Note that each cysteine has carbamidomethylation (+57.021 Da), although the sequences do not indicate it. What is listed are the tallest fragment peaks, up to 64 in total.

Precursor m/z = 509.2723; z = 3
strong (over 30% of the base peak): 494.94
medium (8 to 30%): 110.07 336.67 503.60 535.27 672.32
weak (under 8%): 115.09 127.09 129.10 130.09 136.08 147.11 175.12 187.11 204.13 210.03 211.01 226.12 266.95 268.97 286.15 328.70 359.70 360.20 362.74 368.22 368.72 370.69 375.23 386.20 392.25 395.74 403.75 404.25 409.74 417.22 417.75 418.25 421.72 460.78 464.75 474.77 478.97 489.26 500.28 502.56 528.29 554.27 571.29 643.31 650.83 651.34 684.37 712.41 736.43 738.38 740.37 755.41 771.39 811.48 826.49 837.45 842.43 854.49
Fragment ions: immonium H 110.07 | y1 175.12 | b4++ 286.15 | y5++ 336.67 | y3 375.23 | y6++ 386.20 | y7++ 421.72 | prec-NH3+++ 503.60 | y4 535.27 | b4-NH3 554.27 | b4 571.29 | y5 672.32 | b5 684.37 | b6-NH3 738.38 | b6 755.41 | y6 771.39 | a7 826.49 | b7-NH3 837.45 | y7 842.43 | b7 854.49
Peptide: RNEK[Carbamyl]IAVHCTVR
ID confidence: 65%
Lower-ranked matches: [Carbamyl]-RNEKIAVHCTVR - 20%
Localization is not certain.
Source protein: Large ribosomal subunit protein uL5 (RPL11, P62913)
Precursor neutral mass: 1524.795 Da

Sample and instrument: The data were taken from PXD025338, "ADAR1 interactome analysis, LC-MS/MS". The biological material was derived from Homo sapiens. Conditions of this sample: strain: HEK-293T; material: cells. Digestion of the proteins employed trypsin. MS/MS on Q Exactive, fragmentation by HCD.